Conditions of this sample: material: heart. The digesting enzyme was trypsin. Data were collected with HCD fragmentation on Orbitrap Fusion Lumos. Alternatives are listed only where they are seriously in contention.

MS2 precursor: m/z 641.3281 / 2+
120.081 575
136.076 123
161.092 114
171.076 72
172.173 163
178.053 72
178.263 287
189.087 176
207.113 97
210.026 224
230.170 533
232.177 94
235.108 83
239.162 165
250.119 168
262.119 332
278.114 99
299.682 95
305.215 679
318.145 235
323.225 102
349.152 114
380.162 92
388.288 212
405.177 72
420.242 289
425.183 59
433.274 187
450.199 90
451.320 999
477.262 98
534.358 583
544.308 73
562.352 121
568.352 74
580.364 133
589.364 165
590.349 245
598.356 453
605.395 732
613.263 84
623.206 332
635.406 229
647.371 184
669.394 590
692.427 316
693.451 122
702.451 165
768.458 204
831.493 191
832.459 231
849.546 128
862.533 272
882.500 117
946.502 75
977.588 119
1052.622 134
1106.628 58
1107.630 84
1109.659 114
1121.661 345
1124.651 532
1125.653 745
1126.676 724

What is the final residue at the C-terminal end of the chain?
Lysine, i.e. K.

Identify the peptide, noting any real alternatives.
TSFNYAM[Oxidation]K[TMTpro]
Confidence: 0.99

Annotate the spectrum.
  120.08 immonium F
  136.08 immonium Y
  161.09 a2
  171.08 b2-H2O
  189.09 b2
  305.22 intact tag
  318.15 b3-H2O
  349.15 SFN internal
  425.18 FNY internal
  450.20 b4
  451.32 y1
  534.36 y2-CH4SO
  598.36 y2
  605.40 y3-CH4SO
  613.26 b5
  669.39 y3
  768.46 y4-CH4SO
  832.46 y4
  882.50 y5-CH4SO
  946.50 y5

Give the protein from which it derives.
NAD(P)H dehydrogenase [quinone] 1 (Nqo1, Q64669), residues 16 to 23.